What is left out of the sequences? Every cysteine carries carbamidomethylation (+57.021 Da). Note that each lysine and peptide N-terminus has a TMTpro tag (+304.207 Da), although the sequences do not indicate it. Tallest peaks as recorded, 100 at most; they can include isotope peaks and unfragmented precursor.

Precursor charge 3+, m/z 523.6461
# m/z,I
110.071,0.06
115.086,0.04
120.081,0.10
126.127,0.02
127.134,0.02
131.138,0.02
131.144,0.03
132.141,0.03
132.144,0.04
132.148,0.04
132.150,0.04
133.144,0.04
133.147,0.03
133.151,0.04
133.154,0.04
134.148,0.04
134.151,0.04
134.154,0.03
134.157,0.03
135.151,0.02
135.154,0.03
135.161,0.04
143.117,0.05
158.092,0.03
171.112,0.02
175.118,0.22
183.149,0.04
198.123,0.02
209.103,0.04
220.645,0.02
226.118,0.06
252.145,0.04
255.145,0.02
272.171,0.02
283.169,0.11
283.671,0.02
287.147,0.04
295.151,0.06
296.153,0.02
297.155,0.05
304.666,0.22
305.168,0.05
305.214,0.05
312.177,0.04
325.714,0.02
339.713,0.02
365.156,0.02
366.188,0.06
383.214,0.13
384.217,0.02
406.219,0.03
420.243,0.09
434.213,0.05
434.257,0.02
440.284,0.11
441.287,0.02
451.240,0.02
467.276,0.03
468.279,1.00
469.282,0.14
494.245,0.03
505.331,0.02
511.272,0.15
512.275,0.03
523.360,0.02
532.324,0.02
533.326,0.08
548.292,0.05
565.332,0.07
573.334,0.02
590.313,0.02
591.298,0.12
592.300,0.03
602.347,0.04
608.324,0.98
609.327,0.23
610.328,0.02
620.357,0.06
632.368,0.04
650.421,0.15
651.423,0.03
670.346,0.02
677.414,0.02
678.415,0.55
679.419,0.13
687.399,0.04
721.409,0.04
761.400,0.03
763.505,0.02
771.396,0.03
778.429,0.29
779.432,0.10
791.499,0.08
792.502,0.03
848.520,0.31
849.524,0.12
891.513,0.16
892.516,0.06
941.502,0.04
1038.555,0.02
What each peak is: y1 = 175.118, y2 = 312.177, y3 = 383.214, y4 = 511.272, y5 = 608.324, y5^2 = 304.666, y6 = 721.409, y7 = 778.429, y8 = 891.513, b1 = 468.279, b2 = 565.332, b3 = 678.415, b4 = 791.499, b5 = 848.520, y1-NH3 = 158.092, y2-NH3 = 295.151, y3-NH3 = 366.188, y4-NH3 = 494.245, y5-NH3 = 591.298, y7-NH3 = 761.400, a1 = 440.284, a3 = 650.421, a4 = 763.505, internal LG-CO = 143.117, internal LG = 171.112, internal PQ-CO = 198.123, internal AH = 209.103, internal PQ = 226.118, internal PQA = 297.155, internal PQAH = 434.213, imm H = 110.071, whole tag = 305.214, reporter = 126.127, reporter = 127.134, reporter = 131.138, reporter = 131.144, reporter = 132.141, reporter = 132.144, reporter = 132.148, reporter = 132.150, reporter = 133.144, reporter = 133.147, reporter = 133.151, reporter = 133.154, reporter = 134.148, reporter = 134.151, reporter = 134.154, reporter = 134.157, reporter = 135.151, reporter = 135.154, reporter = 135.161, y2-NH3 13C = 296.153, y5^2 13C = 305.168, y3 13C = 384.217, a1 13C = 441.287, b1 13C = 469.282, y4 13C = 512.275, y5-NH3 13C = 592.300, y5 13C = 609.327, y5 13C2 = 610.328, a3 13C = 651.423, b3 13C = 679.419, y7 13C = 779.432, b4 13C = 792.502, b5 13C = 849.524, y8 13C = 892.516
Top hit: YPILGIPQAHR (0.99)
Formula: C67[13C]7H118N18[15N]2O17 | Monoisotopic mass: 1567.9159 Da | Mass error: +0.3 ppm | Bonds covered: 10 of 10 | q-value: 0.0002 | Measured neutral mass: 1567.916 Da

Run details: The origin of the sample is Homo sapiens. Experimental condition: material: cells. Enzyme: trypsin. Fragmentation was done with HCD.